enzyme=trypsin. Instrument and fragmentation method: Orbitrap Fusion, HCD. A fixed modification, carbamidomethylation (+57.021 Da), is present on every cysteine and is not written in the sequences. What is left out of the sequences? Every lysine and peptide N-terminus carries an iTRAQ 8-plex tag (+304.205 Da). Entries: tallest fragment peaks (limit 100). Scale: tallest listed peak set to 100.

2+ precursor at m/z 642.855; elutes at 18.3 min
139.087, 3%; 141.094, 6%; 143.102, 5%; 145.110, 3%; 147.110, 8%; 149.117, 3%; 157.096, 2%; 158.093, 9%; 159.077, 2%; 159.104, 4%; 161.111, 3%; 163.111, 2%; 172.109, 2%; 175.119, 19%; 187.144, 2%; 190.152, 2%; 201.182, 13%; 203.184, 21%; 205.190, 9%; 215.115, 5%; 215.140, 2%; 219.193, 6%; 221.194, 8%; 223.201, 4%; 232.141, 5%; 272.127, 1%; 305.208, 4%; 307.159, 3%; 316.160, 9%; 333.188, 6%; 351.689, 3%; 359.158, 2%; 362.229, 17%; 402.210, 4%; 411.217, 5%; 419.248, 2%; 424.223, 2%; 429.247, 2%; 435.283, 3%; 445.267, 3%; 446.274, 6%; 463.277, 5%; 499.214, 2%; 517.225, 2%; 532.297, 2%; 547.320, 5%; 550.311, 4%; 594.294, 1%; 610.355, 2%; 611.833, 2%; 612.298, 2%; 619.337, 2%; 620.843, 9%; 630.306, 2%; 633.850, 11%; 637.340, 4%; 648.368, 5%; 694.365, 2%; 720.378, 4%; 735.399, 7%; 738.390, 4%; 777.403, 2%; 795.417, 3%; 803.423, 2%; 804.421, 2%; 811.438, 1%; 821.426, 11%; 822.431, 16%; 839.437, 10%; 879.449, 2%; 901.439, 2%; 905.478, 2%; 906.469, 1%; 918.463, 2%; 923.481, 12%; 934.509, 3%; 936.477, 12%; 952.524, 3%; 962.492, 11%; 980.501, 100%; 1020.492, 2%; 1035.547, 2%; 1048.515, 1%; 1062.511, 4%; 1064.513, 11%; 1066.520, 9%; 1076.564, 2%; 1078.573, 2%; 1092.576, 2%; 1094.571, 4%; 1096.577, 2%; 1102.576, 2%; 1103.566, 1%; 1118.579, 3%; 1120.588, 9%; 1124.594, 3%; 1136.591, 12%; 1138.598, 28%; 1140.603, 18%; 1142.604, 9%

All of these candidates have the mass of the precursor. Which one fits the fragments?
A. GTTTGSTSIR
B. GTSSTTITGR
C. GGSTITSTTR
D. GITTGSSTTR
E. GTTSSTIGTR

Choose B, GTSSTTITGR. Per candidate, the matched b and y ions number 5 for A, 16 for B, 4 for C, 3 for D and 11 for E.

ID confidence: 99%
Peaks accounted for: y1-NH3 = 158.093, y1 = 175.119, y2-NH3 = 215.115, y2 = 232.141, y3-NH3 = 316.160, y3 = 333.188, b1 = 362.229, y4-NH3 = 429.247, a2 = 435.283, b2-H2O = 445.267, y4 = 446.274, b2 = 463.277, b3-H2O = 532.297, y5 = 547.320, b3 = 550.311, b4-H2O = 619.337, precursor-H2O++ = 633.850, b4 = 637.340, y6 = 648.368, b5-H2O = 720.378, y7 = 735.399, b5 = 738.390, y8-H2O = 804.421, b6-H2O = 821.426, y8 = 822.431, b6 = 839.437, y9-H2O = 905.478, y9 = 923.481, b7-H2O = 934.509, b7 = 952.524, b8-H2O = 1035.547, b9-H2O = 1092.576